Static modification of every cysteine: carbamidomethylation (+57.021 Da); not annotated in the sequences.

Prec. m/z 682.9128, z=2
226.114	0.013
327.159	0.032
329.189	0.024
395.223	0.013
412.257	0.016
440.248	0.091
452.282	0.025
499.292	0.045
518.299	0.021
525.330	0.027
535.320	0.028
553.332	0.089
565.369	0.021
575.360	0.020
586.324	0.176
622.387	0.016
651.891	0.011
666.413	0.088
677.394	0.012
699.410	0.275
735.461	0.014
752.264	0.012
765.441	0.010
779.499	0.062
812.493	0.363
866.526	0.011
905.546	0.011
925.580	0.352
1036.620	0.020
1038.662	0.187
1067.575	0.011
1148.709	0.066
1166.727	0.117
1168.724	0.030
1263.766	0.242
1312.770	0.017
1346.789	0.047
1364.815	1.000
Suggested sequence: TPQLLLLSGIGPR [very strong]
PTMs: none
Calculated mass: 1363.8187 Da
Precursor error: -5.6 ppm
Bond coverage: 9 of 12
Protein match: Glucose-methanol-choline oxidoreductase N-terminal domain-containing protein (PDIGIT_LOCUS3265, A0A9W4U8Q6)
Taxon: Periconia digitata
Measured neutral mass: 1363.811 Da
Order not fixed by the main ion series: G9-I10, G11-R13
Ion assignments: 327.16 = b3+, 329.19 = y3+, 440.25 = b4+, 452.28 = internal PQLL, 499.29 = y5+, 535.32 = b5-H2O+, 553.33 = b5+, 565.37 = internal PQLLL, 586.32 = y6+, 666.41 = b6+, 699.41 = y7+, 779.50 = b7+, 812.49 = y8+, 866.53 = b8+, 905.55 = b9-H2O+, 925.58 = y9+, 1036.62 = b10+, 1038.66 = y10+, 1148.71 = y11-H2O+, 1166.73 = y11+, 1263.77 = y12+, 1364.82 = precursor+

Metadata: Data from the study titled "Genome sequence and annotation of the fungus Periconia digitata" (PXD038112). The sample analysed here came from Periconia digitata. Recorded for this sample: strain: Y3 (CNCM I-4278); material: mycelium. The proteins underwent trypsin digestion. MS used: timsTOF Pro.